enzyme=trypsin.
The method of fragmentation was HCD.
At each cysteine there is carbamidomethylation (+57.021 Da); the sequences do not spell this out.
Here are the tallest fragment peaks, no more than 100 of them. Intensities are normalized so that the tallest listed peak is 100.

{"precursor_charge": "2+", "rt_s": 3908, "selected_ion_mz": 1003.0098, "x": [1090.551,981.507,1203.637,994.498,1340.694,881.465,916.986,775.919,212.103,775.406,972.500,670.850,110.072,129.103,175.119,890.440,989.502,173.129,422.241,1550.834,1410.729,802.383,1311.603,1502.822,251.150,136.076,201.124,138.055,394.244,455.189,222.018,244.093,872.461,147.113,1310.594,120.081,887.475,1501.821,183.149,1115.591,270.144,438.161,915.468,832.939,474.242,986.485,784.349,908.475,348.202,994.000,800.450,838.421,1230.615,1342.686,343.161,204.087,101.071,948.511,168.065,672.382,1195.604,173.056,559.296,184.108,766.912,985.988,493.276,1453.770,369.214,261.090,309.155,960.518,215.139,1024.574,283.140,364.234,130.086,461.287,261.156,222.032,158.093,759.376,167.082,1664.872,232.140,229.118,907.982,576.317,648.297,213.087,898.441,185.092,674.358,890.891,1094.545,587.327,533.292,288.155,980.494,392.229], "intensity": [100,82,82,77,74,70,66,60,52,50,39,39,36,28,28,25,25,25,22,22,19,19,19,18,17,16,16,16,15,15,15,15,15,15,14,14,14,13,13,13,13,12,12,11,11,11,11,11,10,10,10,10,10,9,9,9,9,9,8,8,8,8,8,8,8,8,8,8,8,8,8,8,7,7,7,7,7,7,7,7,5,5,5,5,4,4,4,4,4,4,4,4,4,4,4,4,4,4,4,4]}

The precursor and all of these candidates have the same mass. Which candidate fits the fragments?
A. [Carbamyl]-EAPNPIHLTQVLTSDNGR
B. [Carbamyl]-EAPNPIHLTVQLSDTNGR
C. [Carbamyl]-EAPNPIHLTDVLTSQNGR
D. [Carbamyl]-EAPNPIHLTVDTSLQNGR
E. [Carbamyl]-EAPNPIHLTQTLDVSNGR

D
Ion types: b and y; matched: 19 for A, 21 for B, 22 for C, 26 for D and 19 for E.

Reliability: 99%
Fragment annotation: y1 +R at 175.119, y2 +G at 232.140, y4 +QN at 474.242, y5 +L at 587.327, y6 +S at 674.358, y7 +T at 775.406, y8 +D at 890.440, y9 +V at 989.502, y10 +T at 1090.551, y11 +L at 1203.637, y12 +H at 1340.694, y12++ at 670.850, y13 +I at 1453.770, y14 +P at 1550.834, y14++ at 775.919, y15 +N at 1664.872, y15++ at 832.939, y16++ +P at 881.465, y17++ +A at 916.986, b1 +[Carbamyl]-E at 173.056, b2 +A at 244.093, b4 +PN at 455.189, b7 +PIH at 802.383, b8 +L at 915.468, b10 +TV at 1115.591, b11 +D at 1230.615, y1-NH3 at 158.093, y14-H2O++ at 766.912, y16-H2O++ at 872.461, y17-H2O++ at 907.982, y17-NH3++ at 908.475, b4-NH3 at 438.161, b6-NH3 at 648.297, b8-NH3 at 898.441, a8 at 887.475, p-H2O++ at 994.000, p-NH3++ at 994.498, int TV-CO at 173.129, int PN-CO at 184.108, int TV at 201.124, int PN at 212.103, int LT at 215.139, int IH at 251.150, int APN at 283.140, int PNP at 309.155, int PIH at 348.202, int IHL at 364.234, int PNPI at 422.241, int PIHL at 461.287, int PNPIH at 559.296, int PNPIHL at 672.382, imm Q at 101.071, imm H at 110.072